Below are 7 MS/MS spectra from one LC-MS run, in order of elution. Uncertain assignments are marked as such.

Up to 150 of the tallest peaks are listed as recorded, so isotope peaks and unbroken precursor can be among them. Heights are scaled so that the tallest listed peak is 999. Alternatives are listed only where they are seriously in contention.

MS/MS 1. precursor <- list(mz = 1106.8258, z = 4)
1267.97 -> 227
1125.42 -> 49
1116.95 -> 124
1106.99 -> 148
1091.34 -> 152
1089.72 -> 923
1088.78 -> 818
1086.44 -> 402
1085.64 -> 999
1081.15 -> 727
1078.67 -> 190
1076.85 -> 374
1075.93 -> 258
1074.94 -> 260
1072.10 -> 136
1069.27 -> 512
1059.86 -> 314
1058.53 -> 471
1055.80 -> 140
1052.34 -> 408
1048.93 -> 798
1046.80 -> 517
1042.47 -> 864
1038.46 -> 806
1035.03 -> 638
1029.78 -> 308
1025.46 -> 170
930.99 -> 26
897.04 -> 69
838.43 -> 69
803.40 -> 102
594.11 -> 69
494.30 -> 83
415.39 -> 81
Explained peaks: nothing assigned
Sequence: none found
Precursor neutral mass: 4423.274 Da

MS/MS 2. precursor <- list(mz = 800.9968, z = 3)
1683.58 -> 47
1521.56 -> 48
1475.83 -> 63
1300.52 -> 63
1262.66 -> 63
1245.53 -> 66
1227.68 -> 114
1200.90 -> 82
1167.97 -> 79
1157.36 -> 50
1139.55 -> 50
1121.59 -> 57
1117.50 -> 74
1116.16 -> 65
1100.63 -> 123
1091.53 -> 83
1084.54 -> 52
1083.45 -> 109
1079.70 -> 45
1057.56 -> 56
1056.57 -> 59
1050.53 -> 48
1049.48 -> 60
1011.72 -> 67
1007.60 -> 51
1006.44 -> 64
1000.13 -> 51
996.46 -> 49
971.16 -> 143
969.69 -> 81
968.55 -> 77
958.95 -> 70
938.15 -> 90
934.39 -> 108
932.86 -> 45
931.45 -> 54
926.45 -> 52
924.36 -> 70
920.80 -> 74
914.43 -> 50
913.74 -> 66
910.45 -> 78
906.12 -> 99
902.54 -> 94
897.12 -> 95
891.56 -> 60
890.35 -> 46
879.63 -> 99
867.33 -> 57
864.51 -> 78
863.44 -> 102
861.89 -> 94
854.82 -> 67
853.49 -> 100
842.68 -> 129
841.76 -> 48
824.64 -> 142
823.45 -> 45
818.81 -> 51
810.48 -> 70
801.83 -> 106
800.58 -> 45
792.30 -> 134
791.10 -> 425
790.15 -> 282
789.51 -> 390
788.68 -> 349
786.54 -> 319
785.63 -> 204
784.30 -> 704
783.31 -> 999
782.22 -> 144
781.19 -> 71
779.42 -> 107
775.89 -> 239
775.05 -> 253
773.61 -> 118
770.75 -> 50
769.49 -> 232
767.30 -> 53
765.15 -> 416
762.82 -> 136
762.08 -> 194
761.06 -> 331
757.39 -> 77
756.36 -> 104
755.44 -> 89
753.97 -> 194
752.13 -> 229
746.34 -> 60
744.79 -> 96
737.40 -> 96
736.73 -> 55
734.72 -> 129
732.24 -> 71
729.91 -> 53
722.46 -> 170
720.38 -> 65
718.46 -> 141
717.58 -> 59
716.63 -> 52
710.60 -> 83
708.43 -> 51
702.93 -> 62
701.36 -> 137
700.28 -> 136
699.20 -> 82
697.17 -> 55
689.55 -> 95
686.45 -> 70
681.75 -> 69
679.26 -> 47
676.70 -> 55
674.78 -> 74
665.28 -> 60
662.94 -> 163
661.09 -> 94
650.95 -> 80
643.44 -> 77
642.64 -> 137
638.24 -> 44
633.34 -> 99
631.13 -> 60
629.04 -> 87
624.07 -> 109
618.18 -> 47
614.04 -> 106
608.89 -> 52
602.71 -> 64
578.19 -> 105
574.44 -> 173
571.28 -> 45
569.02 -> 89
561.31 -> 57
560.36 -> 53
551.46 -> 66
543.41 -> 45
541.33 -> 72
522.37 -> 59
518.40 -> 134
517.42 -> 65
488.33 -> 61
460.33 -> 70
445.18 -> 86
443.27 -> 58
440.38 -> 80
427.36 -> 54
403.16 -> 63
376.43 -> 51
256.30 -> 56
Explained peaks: nothing assigned
Sequence: unknown
Precursor neutral mass: 2399.969 Da

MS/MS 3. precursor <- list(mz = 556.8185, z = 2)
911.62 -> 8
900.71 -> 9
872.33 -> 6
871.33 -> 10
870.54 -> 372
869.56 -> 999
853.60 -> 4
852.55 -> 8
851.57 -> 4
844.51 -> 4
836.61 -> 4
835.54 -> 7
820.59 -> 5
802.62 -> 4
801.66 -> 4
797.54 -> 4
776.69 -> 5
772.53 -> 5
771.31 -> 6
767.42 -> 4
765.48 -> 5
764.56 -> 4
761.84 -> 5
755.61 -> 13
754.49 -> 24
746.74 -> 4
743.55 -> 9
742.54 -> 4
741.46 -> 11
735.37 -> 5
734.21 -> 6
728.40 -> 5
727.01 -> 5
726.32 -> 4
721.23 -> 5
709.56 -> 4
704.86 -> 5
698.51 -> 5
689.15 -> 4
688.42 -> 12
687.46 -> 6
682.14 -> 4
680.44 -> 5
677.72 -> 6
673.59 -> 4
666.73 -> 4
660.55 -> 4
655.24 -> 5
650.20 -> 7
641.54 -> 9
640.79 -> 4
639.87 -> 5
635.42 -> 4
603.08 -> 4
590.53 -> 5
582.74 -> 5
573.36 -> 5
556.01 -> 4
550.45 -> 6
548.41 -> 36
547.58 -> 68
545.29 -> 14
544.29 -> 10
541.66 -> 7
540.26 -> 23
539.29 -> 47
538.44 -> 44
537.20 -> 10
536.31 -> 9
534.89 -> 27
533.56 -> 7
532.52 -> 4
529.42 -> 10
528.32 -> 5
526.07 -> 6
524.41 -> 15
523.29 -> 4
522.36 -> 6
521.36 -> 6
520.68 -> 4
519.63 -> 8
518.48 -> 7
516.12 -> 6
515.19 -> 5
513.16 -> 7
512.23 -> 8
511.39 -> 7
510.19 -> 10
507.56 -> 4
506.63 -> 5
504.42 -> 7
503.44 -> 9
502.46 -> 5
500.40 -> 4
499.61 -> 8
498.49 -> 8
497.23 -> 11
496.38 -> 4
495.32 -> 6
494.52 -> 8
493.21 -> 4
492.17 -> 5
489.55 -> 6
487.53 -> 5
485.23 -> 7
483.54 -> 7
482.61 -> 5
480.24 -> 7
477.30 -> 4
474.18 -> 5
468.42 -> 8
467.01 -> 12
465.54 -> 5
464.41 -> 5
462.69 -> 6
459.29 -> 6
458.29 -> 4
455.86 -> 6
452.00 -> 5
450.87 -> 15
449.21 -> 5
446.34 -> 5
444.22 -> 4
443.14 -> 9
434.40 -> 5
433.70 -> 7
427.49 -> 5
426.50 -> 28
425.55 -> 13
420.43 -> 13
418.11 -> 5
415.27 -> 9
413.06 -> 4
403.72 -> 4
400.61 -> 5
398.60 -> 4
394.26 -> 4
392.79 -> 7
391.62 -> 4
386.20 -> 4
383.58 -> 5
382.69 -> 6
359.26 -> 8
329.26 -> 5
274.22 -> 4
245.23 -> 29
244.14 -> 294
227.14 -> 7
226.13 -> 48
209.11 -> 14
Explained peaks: nothing assigned
Sequence: no reliable match
Precursor neutral mass: 1111.622 Da

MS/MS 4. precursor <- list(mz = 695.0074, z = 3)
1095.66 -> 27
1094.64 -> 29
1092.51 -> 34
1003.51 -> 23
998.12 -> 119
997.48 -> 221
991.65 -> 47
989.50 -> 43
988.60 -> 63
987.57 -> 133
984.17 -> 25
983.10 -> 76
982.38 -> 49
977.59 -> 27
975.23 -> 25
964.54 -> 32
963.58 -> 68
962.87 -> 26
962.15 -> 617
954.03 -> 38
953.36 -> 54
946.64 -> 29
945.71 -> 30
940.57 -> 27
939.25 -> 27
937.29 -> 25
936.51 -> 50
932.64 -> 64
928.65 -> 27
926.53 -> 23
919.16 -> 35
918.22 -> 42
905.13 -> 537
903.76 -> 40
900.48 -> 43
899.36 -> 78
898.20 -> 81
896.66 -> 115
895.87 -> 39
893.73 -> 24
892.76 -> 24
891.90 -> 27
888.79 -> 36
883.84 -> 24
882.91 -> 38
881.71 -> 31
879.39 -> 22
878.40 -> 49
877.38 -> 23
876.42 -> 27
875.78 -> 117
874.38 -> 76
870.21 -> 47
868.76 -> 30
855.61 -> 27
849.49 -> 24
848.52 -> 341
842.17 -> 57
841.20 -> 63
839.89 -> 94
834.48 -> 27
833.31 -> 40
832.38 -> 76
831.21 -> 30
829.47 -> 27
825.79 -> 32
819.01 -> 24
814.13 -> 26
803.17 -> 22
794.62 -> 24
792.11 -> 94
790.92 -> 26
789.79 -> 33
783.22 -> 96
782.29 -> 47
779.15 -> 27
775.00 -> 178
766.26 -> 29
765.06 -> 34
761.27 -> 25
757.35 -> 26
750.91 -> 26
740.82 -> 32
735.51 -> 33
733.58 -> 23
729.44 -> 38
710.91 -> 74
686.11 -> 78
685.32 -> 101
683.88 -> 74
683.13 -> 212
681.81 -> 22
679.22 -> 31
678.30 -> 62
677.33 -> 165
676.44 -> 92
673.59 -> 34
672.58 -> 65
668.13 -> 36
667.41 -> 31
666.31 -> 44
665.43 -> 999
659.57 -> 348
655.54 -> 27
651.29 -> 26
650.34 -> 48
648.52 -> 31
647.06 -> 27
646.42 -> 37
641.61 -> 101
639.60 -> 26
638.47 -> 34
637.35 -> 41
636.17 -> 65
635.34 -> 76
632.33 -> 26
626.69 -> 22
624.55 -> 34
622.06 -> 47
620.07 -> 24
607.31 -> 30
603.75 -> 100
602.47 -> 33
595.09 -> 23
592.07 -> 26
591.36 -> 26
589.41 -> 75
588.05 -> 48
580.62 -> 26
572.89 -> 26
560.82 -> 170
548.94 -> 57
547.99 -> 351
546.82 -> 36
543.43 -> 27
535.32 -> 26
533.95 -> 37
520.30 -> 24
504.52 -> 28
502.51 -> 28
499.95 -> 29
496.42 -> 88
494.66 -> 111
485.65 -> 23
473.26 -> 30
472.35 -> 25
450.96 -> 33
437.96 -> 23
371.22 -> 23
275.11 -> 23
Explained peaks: nothing assigned
Sequence: unassigned
Precursor neutral mass: 2082.000 Da

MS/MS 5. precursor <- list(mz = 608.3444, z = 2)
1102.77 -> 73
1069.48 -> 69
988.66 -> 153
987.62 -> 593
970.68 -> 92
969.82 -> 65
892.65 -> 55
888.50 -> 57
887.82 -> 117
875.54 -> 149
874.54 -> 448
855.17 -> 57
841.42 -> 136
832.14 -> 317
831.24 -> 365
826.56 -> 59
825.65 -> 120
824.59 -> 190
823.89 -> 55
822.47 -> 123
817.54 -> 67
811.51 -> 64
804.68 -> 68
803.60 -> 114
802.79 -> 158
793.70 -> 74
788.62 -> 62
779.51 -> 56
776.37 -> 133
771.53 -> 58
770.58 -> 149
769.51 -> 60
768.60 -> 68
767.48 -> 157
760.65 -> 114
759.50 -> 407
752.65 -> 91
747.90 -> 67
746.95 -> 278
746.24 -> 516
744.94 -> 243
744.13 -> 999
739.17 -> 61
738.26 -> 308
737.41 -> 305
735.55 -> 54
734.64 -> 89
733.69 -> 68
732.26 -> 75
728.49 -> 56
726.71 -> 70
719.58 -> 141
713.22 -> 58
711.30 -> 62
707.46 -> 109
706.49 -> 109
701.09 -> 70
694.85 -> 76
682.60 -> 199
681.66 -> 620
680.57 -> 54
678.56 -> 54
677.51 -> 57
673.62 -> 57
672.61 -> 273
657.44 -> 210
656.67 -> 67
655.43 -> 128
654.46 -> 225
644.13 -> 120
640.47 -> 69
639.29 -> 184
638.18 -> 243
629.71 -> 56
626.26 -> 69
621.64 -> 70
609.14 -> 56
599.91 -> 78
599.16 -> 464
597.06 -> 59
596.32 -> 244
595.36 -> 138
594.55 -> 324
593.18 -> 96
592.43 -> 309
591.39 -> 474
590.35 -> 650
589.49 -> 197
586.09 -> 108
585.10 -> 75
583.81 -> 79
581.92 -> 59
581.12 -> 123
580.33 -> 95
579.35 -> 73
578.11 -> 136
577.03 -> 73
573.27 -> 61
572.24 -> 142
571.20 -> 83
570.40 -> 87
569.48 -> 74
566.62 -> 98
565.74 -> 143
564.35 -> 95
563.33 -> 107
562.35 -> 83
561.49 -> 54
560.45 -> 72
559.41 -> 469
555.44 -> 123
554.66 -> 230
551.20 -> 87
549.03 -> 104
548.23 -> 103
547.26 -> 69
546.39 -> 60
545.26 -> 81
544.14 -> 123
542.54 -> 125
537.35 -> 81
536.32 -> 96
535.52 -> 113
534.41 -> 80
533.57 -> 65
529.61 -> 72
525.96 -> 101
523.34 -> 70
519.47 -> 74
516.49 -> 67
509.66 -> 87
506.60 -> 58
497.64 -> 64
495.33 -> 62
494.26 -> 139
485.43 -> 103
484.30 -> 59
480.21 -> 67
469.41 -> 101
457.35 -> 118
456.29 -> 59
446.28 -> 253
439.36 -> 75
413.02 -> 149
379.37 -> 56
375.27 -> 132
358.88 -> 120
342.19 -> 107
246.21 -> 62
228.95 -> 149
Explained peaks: nothing assigned
Sequence: not identified
Precursor neutral mass: 1214.674 Da

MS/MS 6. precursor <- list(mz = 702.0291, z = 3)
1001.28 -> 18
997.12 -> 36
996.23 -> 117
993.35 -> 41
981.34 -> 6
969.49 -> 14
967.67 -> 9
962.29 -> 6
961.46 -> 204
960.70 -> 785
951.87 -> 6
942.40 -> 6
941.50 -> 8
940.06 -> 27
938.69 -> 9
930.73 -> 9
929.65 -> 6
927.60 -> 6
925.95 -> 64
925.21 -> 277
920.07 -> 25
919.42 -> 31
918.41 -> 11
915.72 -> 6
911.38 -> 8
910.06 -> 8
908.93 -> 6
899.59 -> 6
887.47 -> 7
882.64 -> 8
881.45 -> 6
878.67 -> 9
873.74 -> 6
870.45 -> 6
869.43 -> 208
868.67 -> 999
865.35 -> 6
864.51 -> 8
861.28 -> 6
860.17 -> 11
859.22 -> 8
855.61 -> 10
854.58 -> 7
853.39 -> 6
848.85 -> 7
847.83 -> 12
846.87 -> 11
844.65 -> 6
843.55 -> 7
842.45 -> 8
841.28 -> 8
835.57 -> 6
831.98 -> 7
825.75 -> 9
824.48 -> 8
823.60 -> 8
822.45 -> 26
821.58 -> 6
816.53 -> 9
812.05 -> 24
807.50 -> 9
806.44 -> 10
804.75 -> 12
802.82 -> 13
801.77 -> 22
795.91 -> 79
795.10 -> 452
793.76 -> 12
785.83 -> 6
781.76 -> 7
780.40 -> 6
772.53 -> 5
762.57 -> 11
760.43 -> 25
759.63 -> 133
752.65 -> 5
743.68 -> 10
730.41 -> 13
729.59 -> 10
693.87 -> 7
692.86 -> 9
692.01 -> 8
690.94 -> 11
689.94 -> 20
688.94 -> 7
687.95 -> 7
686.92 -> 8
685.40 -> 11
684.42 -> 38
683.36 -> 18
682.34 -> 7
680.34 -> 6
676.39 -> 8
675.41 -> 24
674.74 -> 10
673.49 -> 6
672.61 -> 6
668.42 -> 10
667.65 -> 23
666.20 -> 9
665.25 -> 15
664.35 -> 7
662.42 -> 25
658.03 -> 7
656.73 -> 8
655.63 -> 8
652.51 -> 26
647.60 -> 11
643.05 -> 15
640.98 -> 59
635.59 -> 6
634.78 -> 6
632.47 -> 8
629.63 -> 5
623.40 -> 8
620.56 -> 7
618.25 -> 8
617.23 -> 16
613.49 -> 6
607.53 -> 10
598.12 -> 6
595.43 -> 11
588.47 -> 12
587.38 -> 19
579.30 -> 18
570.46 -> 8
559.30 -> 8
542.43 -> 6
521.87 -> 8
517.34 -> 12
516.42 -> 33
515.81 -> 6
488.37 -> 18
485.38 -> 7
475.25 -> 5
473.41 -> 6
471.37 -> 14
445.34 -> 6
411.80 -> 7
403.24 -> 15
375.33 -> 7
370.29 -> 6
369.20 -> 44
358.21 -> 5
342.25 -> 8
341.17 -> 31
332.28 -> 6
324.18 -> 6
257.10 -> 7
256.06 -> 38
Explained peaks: nothing assigned
Sequence: no peptide assigned
Precursor neutral mass: 2103.065 Da

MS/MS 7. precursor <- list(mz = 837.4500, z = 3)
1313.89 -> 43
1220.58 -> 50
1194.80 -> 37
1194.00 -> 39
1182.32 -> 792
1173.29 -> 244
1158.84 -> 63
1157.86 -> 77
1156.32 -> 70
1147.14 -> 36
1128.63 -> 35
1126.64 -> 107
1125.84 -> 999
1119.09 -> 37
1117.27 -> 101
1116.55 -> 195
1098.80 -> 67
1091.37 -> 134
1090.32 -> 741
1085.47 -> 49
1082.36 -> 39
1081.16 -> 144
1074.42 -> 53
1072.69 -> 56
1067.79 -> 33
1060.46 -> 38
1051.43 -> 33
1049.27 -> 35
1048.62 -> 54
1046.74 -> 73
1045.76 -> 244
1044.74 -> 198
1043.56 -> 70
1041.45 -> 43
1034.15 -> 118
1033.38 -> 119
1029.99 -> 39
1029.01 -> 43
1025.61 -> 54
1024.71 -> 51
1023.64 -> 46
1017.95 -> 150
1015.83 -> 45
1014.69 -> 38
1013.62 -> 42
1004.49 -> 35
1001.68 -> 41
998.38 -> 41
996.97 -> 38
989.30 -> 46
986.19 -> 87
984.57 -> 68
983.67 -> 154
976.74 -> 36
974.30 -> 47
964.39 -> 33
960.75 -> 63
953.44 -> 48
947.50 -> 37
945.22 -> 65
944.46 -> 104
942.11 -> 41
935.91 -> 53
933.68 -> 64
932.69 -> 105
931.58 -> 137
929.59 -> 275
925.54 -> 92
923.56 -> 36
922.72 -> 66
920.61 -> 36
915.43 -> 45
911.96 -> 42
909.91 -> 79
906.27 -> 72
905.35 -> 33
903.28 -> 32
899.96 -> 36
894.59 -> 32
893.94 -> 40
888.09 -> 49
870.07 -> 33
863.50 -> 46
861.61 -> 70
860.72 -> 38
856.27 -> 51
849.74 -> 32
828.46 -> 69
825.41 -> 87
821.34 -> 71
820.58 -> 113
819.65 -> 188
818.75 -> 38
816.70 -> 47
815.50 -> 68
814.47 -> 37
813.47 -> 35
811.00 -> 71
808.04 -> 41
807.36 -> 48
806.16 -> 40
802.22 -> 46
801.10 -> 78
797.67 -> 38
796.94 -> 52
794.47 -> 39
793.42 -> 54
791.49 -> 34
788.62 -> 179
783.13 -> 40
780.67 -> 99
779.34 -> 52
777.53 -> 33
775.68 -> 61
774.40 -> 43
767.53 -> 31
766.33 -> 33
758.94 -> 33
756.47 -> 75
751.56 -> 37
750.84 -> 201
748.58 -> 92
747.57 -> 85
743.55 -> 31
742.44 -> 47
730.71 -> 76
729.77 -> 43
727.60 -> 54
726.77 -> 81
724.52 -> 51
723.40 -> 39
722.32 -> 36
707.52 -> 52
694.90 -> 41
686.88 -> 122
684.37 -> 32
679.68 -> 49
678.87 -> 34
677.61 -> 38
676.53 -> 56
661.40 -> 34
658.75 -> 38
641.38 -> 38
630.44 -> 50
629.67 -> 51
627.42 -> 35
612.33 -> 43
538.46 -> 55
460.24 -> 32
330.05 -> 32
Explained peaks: y7 at 815.50 | y9 +EV at 1043.56 | y17^2+ at 929.59 | y18^2+ +I at 986.19 | b7 at 724.52 | b20^2+ at 1090.32 | b21^2+ +A at 1125.84 | b22^2+ +L at 1182.32 | b20-H2O^2+ at 1081.16 | b21-H2O^2+ at 1116.55 | b22-H2O^2+ at 1173.29 | b19^2+ or y19-H2O^2+ at 1033.38
Sequence: SIEPLIAQGLTTQDEVDRVLALE (85%); alternatively something unlisted (15%)
Bond coverage: 8 of 22 | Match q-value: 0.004 | Precursor neutral mass: 2509.328 Da

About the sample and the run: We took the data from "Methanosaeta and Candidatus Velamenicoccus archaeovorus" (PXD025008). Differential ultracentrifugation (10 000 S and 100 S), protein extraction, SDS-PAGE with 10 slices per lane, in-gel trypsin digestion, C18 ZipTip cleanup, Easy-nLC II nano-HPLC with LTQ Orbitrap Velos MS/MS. Conditions of this sample: run type: fraction series; organism: Methanosaeta and Candidatus Velamenicoccus archaeovorus (enrichment culture); material: cells; medium: methanogenic medium with limonene as carbon source; fraction: gel slice 01. Cleavage enzyme: trypsin. The mass spectrometer used was LTQ Orbitrap Velos, with CID as the fragmentation method. Low-resolution MS/MS; allow 0.5 m/z on fragment masses.